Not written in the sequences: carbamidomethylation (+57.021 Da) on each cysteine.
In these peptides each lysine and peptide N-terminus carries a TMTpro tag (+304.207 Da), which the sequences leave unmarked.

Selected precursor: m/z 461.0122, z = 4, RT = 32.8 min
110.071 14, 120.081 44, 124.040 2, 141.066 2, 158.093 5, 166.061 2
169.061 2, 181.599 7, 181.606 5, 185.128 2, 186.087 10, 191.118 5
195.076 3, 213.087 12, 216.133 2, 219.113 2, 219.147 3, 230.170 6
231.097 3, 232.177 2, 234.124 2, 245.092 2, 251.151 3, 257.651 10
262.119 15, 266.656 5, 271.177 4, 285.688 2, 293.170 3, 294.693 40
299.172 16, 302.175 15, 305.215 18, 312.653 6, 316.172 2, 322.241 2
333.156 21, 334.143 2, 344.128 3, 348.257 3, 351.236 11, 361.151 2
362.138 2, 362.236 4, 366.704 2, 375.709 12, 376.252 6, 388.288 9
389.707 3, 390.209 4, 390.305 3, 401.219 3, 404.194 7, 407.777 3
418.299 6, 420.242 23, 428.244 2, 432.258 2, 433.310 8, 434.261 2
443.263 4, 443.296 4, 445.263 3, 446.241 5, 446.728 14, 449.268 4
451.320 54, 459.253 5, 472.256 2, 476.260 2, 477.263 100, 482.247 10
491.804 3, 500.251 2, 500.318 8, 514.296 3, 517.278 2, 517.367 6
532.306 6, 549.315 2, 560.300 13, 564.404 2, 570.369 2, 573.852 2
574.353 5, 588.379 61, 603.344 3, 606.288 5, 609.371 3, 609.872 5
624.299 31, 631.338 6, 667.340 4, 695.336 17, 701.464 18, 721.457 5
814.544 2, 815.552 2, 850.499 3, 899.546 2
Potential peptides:
1. DGM(ox)AFNALIHK (near certain)
Modifications: oxidation on M3; Molecular formula: C70[13C]14H135N17[15N]4O22S; Calculated monoisotopic mass: 1840.0162 Da; Mass error: +1.9 ppm; Matched intensity: 70%; Protein match: Spectrin beta chain, non-erythrocytic 1 (Sptbn1, Q62261); Organism: Mus musculus; Order not shown by the fragments: none
Assigned peaks: 110.071 -> immonium H, 120.081 -> immonium F, 158.093 -> internal NA-CO, 185.128 -> internal AL, 186.087 -> internal NA, 191.118 -> internal AF-CO, 219.113 -> internal AF, 234.124 -> internal FN-CO, 251.151 -> internal IH, 262.119 -> internal FN, 294.693 -> y2 2+, 299.172 -> internal NAL, 305.215 -> tag ion, 333.156 -> internal AFN, 351.236 -> y3 2+, 404.194 -> internal AFNA, 407.777 -> y4 2+, 420.242 -> b1, 433.310 -> y1-H2O, 443.296 -> y5 2+, 446.241 -> internal FNAL, 449.268 -> a2, 451.320 -> y1, 459.253 -> b2-H2O, 477.263 -> b2, 491.804 -> y6-NH3 2+, 500.318 -> y6 2+, 560.300 -> b3-CH4SO, 570.369 -> y2-H2O, 573.852 -> y7 2+, 588.379 -> y2, 606.288 -> b3-H2O, 609.371 -> y8 2+, 624.299 -> b3, 631.338 -> b4-CH4SO, 667.340 -> a4, 695.336 -> b4, 701.464 -> y3, 814.544 -> y4

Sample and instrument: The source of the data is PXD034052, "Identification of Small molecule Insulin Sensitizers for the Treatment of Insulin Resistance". Material from Mus musculus was analysed. Recorded for this sample: multiplex: pooled TMTpro-16plex channels of mixed experimental conditions. Digested with trypsin. The peptide ions were fragmented by HCD; the mass spectrometer was Orbitrap Eclipse.